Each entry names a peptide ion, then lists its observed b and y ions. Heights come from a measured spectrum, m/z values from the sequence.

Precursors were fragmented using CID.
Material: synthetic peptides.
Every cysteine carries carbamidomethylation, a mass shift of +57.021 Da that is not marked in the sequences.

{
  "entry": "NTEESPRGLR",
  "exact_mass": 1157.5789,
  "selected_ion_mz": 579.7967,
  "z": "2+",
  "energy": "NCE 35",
  "peak_mz": [175.119, 216.098, 288.203, 299.693, 343.209, 345.140, 407.688, 436.199, 472.251, 474.183, 492.741, 501.326, 522.775, 561.215, 598.378, 658.268, 685.410, 814.369, 871.390, 943.496, 984.474],
  "intensity": [12, 10, 2, 13, 100, 31, 83, 2, 41, 11, 7, 7, 20, 57, 10, 3, 17, 26, 4, 7, 36],
  "ion": ["y1", "b2", "y2", "y5^2", "y6^2", "b3", "b7^2", "b8^2", "y8^2", "b4", "b9^2", "y4", "y9^2", "b5", "y5", "b6", "y6", "b7", "b8", "y8", "b9"]
}

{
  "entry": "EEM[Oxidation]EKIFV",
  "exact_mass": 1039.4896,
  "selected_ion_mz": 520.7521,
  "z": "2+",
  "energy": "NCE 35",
  "peak_mz": [259.092, 265.155, 378.239, 391.709, 406.128, 456.231, 462.213, 506.334, 635.376, 663.265, 776.349, 782.412, 923.418],
  "intensity": [6, 100, 10, 19, 4, 4, 90, 21, 17, 6, 31, 10, 19],
  "ion": ["b2", "y2", "y3", "y6^2", "b3", "y7^2", "b7^2", "y4", "y5", "b5", "b6", "y6", "b7"]
}

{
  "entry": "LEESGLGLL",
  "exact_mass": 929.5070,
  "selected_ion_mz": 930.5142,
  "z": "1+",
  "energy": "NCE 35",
  "peak_mz": [372.177, 415.292, 472.313, 516.230, 559.345, 629.314, 686.336, 688.388, 799.420, 817.430],
  "intensity": [2, 1, 4, 1, 8, 17, 20, 7, 100, 3],
  "ion": ["b3", "y4", "y5", "b5", "y6", "b6", "b7", "y7", "b8", "y8"]
}

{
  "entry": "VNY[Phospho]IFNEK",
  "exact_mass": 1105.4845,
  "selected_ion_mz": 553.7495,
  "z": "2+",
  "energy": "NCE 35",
  "peak_mz": [214.119, 276.155, 390.198, 447.194, 457.148, 504.215, 537.267, 570.232, 650.351, 717.301, 831.344, 893.380, 960.386, 1007.423],
  "intensity": [17, 4, 19, 1, 52, 46, 49, 11, 57, 6, 4, 100, 4, 28],
  "ion": ["b2", "y2", "y3", "y6^2", "b3", "y7^2", "y4", "b4", "y5", "b5", "b6", "y6", "b7", "y7"]
}

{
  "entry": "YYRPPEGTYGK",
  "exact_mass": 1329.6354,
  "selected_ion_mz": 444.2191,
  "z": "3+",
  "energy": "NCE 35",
  "peak_mz": [147.113, 327.134, 339.174, 367.198, 403.695, 424.711, 432.206, 468.245, 483.235, 502.762, 525.267, 564.261, 580.288, 584.293, 592.772, 654.309, 751.362, 848.415],
  "intensity": [2, 11, 2, 9, 14, 7, 23, 2, 6, 100, 16, 3, 2, 68, 15, 3, 1, 1],
  "ion": ["y1", "b2", "b5^2", "y3", "b6^2", "y8^2", "b7^2", "y4", "b3", "y9^2", "y5", "b9^2", "b4", "y10^2", "b10^2", "y6", "y7", "y8"]
}

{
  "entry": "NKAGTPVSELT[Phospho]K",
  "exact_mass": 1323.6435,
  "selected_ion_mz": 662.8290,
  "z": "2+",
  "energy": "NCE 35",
  "peak_mz": [243.145, 285.156, 314.182, 328.127, 371.204, 427.207, 441.211, 442.727, 472.251, 477.731, 499.269, 506.242, 541.760, 569.304, 570.253, 589.776, 605.808, 657.286, 668.373, 755.405, 756.354, 853.407, 884.447, 954.454, 997.531, 1011.476, 1082.513, 1178.545],
  "intensity": [17, 2, 20, 5, 11, 3, 7, 4, 35, 30, 4, 3, 11, 10, 10, 7, 100, 2, 2, 24, 7, 52, 14, 5, 15, 42, 66, 3],
  "ion": ["b2", "b6^2", "b3", "y2", "b4", "y7^2", "y3", "b9^2", "b5", "y8^2", "b10^2", "y9^2", "y10^2", "b6", "y4", "b11^2", "y11^2", "y5", "b7", "b8", "y6", "y7", "b9", "y8", "b10", "y9", "y10", "b11"]
}

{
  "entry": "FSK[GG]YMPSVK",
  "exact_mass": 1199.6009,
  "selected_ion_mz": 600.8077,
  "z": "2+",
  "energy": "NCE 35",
  "peak_mz": [235.108, 246.181, 333.213, 430.266, 477.246, 478.221, 483.758, 527.273, 527.755, 561.307, 640.309, 724.370, 771.349, 868.402, 955.434, 966.508, 1053.540, 1054.503],
  "intensity": [4, 4, 7, 100, 35, 8, 98, 39, 12, 49, 16, 100, 52, 4, 3, 16, 7, 20],
  "ion": ["b2", "y2", "y3", "y4", "b3", "b7^2", "y7^2", "y8^2", "b8^2", "y5", "b4", "y6", "b5", "b6", "b7", "y7", "y8", "b8"]
}

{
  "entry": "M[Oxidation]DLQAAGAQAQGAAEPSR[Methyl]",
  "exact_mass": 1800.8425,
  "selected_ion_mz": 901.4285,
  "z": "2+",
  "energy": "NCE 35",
  "peak_mz": [263.070, 373.219, 376.154, 450.730, 502.262, 504.212, 514.760, 573.299, 575.249, 614.307, 644.336, 646.286, 649.826, 701.358, 703.308, 713.855, 770.397, 774.345, 829.416, 973.441, 1028.512, 1099.549, 1101.499, 1156.571, 1158.521, 1227.608, 1229.558, 1298.645, 1300.595, 1426.703, 1429.638, 1613.722],
  "intensity": [1, 55, 14, 1, 32, 11, 5, 31, 13, 5, 16, 20, 1, 46, 17, 6, 15, 13, 21, 18, 41, 19, 30, 100, 9, 38, 19, 41, 37, 11, 66, 12],
  "ion": ["b2", "y3", "b3", "y9^2", "y4", "b4", "y10^2", "y5", "b5", "y13^2", "y6", "b6", "y14^2", "y7", "b7", "y15^2", "y16^2", "b8", "y8", "b10", "y10", "y11", "b11", "y12", "b12", "y13", "b13", "y14", "b14", "y15", "b15", "b17"]
}

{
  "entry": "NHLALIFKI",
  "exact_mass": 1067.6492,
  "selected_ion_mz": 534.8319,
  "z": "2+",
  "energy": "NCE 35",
  "peak_mz": [252.109, 260.197, 260.678, 275.161, 317.220, 331.703, 352.739, 365.193, 405.237, 407.265, 436.230, 469.285, 477.810, 520.349, 549.314, 633.433, 662.398, 704.471, 809.467, 817.555, 937.562, 954.614],
  "intensity": [17, 9, 8, 2, 3, 6, 2, 18, 20, 16, 18, 100, 49, 32, 10, 10, 29, 17, 32, 19, 18, 2],
  "ion": ["b2", "y2", "y4^2", "b5^2", "y5^2", "b6^2", "y6^2", "b3", "b7^2", "y3", "b4", "b8^2", "y8^2", "y4", "b5", "y5", "b6", "y6", "b7", "y7", "b8", "y8"]
}

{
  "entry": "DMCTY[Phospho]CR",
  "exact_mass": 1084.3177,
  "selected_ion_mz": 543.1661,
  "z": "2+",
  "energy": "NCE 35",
  "peak_mz": [175.119, 247.075, 335.150, 407.105, 420.132, 485.653, 508.153, 578.179, 679.227, 751.183, 839.258, 911.213],
  "intensity": [1, 10, 12, 20, 100, 6, 5, 21, 46, 3, 38, 2],
  "ion": ["y1", "b2", "y2", "b3", "y5^2", "y6^2", "b4", "y3", "y4", "b5", "y5", "b6"]
}

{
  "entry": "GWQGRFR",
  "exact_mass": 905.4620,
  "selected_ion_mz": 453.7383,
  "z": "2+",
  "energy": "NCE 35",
  "peak_mz": [175.119, 244.108, 268.159, 293.148, 322.187, 332.188, 366.682, 372.167, 425.228, 429.188, 478.288, 535.310, 585.289, 663.369, 732.358],
  "intensity": [32, 50, 8, 10, 22, 22, 8, 15, 100, 27, 2, 25, 25, 15, 27],
  "ion": ["y1", "b2", "y4^2", "b5^2", "y2", "y5^2", "b6^2", "b3", "y6^2", "b4", "y3", "y4", "b5", "y5", "b6"]
}

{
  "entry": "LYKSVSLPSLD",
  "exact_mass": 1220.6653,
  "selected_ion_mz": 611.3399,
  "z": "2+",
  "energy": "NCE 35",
  "peak_mz": [247.129, 277.155, 334.161, 405.250, 431.214, 488.279, 492.282, 544.298, 554.798, 591.350, 631.330, 678.382, 730.398, 791.466, 817.430, 888.519, 945.525, 975.551, 1108.589],
  "intensity": [4, 3, 2, 3, 96, 4, 3, 24, 11, 15, 10, 13, 2, 100, 11, 4, 18, 7, 1],
  "ion": ["y2", "b2", "y3", "b3", "y4", "b9^2", "b4", "y5", "y10^2", "b5", "y6", "b6", "y7", "b7", "y8", "b8", "y9", "b9", "y10"]
}

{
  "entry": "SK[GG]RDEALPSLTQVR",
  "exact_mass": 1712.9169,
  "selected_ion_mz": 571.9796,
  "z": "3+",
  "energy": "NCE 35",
  "peak_mz": [243.643, 274.187, 401.196, 402.246, 457.738, 492.795, 503.294, 506.265, 549.781, 557.317, 601.305, 606.323, 616.378, 656.846, 703.410, 720.876, 730.348, 770.410, 800.462, 801.385, 813.950, 914.469],
  "intensity": [1, 2, 100, 14, 90, 1, 8, 7, 8, 2, 2, 8, 6, 6, 7, 9, 2, 3, 33, 22, 1, 30],
  "ion": ["b3^2", "y2", "b6^2", "y3", "b7^2", "y9^2", "y4", "b8^2", "b9^2", "y10^2", "b4", "b10^2", "y5", "b11^2", "y6", "b12^2", "b5", "b13^2", "y7", "b6", "y13^2", "b7"]
}

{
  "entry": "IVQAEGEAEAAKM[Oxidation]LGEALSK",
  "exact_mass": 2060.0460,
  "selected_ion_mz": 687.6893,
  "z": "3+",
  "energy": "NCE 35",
  "peak_mz": [213.160, 341.218, 412.255, 496.776, 541.298, 567.813, 604.330, 632.334, 667.853, 672.827, 729.369, 732.374, 760.885, 825.406, 857.919, 860.925, 864.450, 924.954, 927.442, 974.488],
  "intensity": [4, 5, 2, 1, 3, 2, 3, 1, 4, 2, 1, 2, 21, 16, 1, 45, 1, 100, 1, 6],
  "ion": ["b2", "b3", "b4", "y9^2", "b5", "y11^2", "y6", "y12^2", "y13^2", "b13^2", "b14^2", "y14^2", "y15^2", "y16^2", "b17^2", "y17^2", "y8", "y18^2", "b9", "y19^2"]
}